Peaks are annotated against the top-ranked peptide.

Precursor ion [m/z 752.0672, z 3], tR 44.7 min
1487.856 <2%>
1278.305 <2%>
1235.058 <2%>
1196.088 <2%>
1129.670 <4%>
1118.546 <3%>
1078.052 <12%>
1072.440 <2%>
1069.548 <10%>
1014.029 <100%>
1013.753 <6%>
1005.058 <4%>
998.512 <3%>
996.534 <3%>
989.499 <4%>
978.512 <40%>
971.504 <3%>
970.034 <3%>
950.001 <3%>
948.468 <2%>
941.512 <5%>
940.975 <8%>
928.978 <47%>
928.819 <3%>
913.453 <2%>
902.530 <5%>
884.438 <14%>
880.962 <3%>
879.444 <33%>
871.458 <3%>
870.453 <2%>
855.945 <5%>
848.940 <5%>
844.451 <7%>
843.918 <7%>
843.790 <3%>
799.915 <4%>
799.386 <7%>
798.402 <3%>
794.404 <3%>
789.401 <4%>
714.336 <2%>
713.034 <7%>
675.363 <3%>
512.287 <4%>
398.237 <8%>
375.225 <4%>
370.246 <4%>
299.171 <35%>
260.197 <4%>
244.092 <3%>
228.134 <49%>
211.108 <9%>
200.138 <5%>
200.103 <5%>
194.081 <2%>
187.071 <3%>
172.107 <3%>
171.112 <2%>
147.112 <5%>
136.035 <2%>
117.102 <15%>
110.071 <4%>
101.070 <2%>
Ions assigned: y18++ 1014.03 | b2 228.13 | y16++ 928.98 | y17++ 978.51 | b3 299.17 | y15++ 879.44 | y19++ 1078.05 | y19-NH3++ 1069.55 | b2-NH3 211.11 | b4 398.24 | y14++ 843.92 | int QA 200.10 | y1 147.11 | a2 200.14 | b18-NH3++ 989.50 | immonium H 110.07 | y4 512.29 | y2 260.20 | y3 375.23 | y6 789.40 | a4 370.25 | y13++ 794.40 | int QA-CO 172.11 | int EN 244.09 | int AV 171.11 | immonium Q 101.07 | y15-H2O++ 870.45
Peptide: VQAVVAVARELEAENYHDIK
Match confidence: almost certain, 99%
PTMs: none; Calculated mass: 2253.1753 Da; Error: +2.0 ppm; Matched intensity: 73%; Protein: Spectrin beta chain, non-erythrocytic 1 (SPTBN1, Q01082); Measured neutral mass: 2253.180 Da

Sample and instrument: This one is from Homo sapiens. Enzyme used for proteolysis: trypsin. The spectra were recorded with HCD fragmentation.